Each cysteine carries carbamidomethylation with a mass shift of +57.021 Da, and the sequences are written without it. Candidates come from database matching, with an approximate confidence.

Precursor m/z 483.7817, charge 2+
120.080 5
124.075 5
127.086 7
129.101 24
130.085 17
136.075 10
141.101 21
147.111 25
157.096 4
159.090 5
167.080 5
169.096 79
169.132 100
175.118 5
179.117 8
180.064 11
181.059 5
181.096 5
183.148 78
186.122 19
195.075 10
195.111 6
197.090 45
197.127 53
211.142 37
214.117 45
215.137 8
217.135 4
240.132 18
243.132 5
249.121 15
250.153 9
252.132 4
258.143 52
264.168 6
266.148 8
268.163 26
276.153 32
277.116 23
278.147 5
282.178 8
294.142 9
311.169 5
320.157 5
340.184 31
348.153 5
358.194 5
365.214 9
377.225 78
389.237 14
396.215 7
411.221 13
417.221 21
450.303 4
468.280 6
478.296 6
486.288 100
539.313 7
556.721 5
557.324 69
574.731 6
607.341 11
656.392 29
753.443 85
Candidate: VNPVAPLEK
P(correct): 99%
Other candidates: none found
PTMs: none | Chemical formula: C44H75N11O13 | Calculated monoisotopic mass: 965.5546 Da | Mass error: -5.9 ppm | Matched intensity: 82% | Bonds covered: 7 of 8 | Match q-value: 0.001 | Protein match: S-(Hydroxymethyl)glutathione dehydrogenase / alcohol dehydrogenase (MGAL_10B048881, A0A8B6HNM7) | Residues: 163-171 | Taxon: Mytilus galloprovincialis
Fragment annotation: 129.101 is y1-H2O | 130.085 is y1-NH3 | 141.101 is AP-CO internal | 147.111 is y1 | 169.096 is AP internal | 169.132 is PV-CO internal | 183.148 is PL-CO internal | 186.122 is a2 | 197.090 is b2-NH3 | 197.127 is PV internal | 211.142 is PL internal | 214.117 is b2 | 215.137 is LE-CO internal | 243.132 is LE internal | 258.143 is y2-H2O | 268.163 is PVA internal | 276.153 is y2 | 282.178 is APL internal | 294.142 is b3-NH3 | 311.169 is b3 | 340.184 is PLE internal | 365.214 is PVAP internal | 377.225 is y7²⁺ | 389.237 is y3 | 411.221 is APLE internal | 468.280 is y4-H2O | 478.296 is PVAPL internal | 486.288 is y4 | 539.313 is y5-H2O | 557.324 is y5 | 607.341 is PVAPLE internal | 656.392 is y6 | 753.443 is y7

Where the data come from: Source organism: Mytilus galloprovincialis. The sample: material: digestive gland. Digestion: trypsin. The experiment used LTQ Orbitrap Velos as its mass spectrometer.